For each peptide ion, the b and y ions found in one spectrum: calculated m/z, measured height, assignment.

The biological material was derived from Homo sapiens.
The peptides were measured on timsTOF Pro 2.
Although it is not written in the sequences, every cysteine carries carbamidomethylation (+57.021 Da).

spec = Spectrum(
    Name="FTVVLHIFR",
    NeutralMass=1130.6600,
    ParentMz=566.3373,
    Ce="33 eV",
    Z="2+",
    x=np.array([249.123, 348.192, 435.271, 572.330, 685.414, 784.483, 883.551, 984.599]),
    RelativeIntensity=np.array([0.26, 0.45, 0.32, 0.79, 1.00, 0.90, 0.82, 0.18]),
    ann=["b2", "b3", "y3", "y4", "y5", "y6", "y7", "y8"]
)

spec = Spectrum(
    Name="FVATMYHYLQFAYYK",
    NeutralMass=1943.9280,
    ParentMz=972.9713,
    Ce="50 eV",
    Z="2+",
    x=np.array([247.144, 310.176, 419.229, 473.239, 544.277, 550.269, 691.345, 713.333, 819.404, 850.392, 932.488, 1013.455, 1095.551, 1126.539, 1232.610, 1254.598, 1395.673, 1472.703, 1526.714, 1627.761, 1635.766]),
    RelativeIntensity=np.array([0.88, 0.68, 0.54, 0.88, 0.67, 0.57, 0.36, 0.56, 0.72, 0.85, 1.00, 0.38, 0.87, 0.42, 0.77, 0.93, 0.69, 0.08, 0.08, 0.52, 0.58]),
    ann=["b2", "y2", "b4", "y3", "y4", "b5", "y5", "b6", "y6", "b7", "y7", "b8", "y8", "b9", "y9", "b10", "y10", "b12", "y11", "y12", "b13"]
)

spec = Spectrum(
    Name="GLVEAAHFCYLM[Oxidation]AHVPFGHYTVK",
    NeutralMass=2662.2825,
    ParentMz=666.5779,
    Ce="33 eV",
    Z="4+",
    x=np.array([347.229, 474.751, 510.292, 592.814, 647.351, 704.373, 758.392, 851.441, 948.494, 985.456, 1047.562]),
    RelativeIntensity=np.array([0.54, 0.23, 0.39, 0.65, 0.50, 0.58, 0.26, 0.17, 1.00, 0.38, 0.14]),
    ann=["y3", "y8²⁺", "y4", "y10²⁺", "y5", "y6", "y13²⁺", "y7", "y8", "b9", "y9"]
)

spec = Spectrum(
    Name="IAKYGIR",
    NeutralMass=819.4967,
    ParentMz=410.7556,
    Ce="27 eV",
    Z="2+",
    x=np.array([313.223, 345.224, 476.287, 508.288, 636.383, 707.420]),
    RelativeIntensity=np.array([0.15, 0.23, 0.09, 1.00, 0.16, 0.60]),
    ann=["b3", "y3", "b4", "y4", "y5", "y6"]
)

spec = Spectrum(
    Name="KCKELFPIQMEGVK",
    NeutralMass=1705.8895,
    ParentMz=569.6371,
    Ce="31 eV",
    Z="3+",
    x=np.array([246.181, 546.270, 563.286, 691.344, 804.428, 806.423, 901.481, 1048.550]),
    RelativeIntensity=np.array([1.00, 0.61, 0.62, 0.39, 0.56, 0.15, 0.95, 0.94]),
    ann=["y2", "b4", "y5", "y6", "y7", "b6", "y8", "y9"]
)

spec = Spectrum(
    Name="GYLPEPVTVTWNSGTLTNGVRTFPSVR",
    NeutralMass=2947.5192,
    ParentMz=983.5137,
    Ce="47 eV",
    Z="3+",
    x=np.array([334.176, 431.229, 605.341, 752.915, 853.453, 946.492, 997.016, 1046.550, 1097.074, 1195.135, 1308.182]),
    RelativeIntensity=np.array([0.73, 0.27, 0.38, 0.46, 0.50, 1.00, 0.74, 0.32, 0.71, 0.39, 0.56]),
    ann=["b3", "b4", "y5", "y14²⁺", "y16²⁺", "y17²⁺", "y18²⁺", "y19²⁺", "y20²⁺", "y22²⁺", "y24²⁺"]
)

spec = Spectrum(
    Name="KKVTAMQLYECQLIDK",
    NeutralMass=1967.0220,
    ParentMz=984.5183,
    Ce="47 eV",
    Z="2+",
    x=np.array([375.224, 457.313, 528.350, 776.397, 787.449, 900.534, 1063.597, 1068.503, 1181.587, 1192.639, 1352.670]),
    RelativeIntensity=np.array([0.71, 0.87, 1.00, 0.08, 0.38, 0.08, 0.41, 0.64, 0.30, 0.48, 0.46]),
    ann=["y3", "b4", "b5", "y6", "b7", "b8", "b9", "y8", "y9", "b10", "b11"]
)

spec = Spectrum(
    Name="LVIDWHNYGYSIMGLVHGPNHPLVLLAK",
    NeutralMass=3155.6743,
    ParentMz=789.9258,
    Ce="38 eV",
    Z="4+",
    x=np.array([331.234, 439.730, 543.386, 627.350, 648.383, 656.471, 674.820, 697.917, 731.362, 753.523, 764.409, 782.970, 796.882, 825.393, 848.490, 878.452, 905.032, 931.469, 1028.509, 1058.590, 1098.537, 1140.122, 1202.586, 1348.632, 1649.778]),
    RelativeIntensity=np.array([0.45, 0.25, 0.60, 0.41, 0.38, 0.68, 0.60, 0.99, 0.44, 0.23, 0.49, 0.47, 0.53, 0.49, 0.33, 0.19, 1.00, 0.59, 0.66, 0.31, 0.33, 0.59, 0.35, 0.35, 0.14]),
    ann=["y3", "b7²⁺", "y5", "b5", "y12²⁺", "y6", "b11²⁺", "y13²⁺", "b12²⁺", "y7", "b6", "y15²⁺", "b13²⁺", "b14²⁺", "y16²⁺", "b7", "y17²⁺", "b16²⁺", "b18²⁺", "y20²⁺", "b9", "y21²⁺", "b21²⁺", "b11", "b14"]
)

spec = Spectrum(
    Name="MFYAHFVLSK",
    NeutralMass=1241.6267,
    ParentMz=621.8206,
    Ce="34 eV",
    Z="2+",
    x=np.array([347.229, 442.180, 446.297, 513.217, 593.366, 650.276, 730.425, 797.344, 801.462, 896.412, 964.525, 1009.496, 1096.528, 1111.594]),
    RelativeIntensity=np.array([0.47, 0.87, 0.43, 0.52, 0.88, 0.40, 0.46, 0.34, 0.42, 0.38, 1.00, 0.54, 0.40, 0.13]),
    ann=["y3", "b3", "y4", "b4", "y5", "b5", "y6", "b6", "y7", "b7", "y8", "b8", "b9", "y9"]
)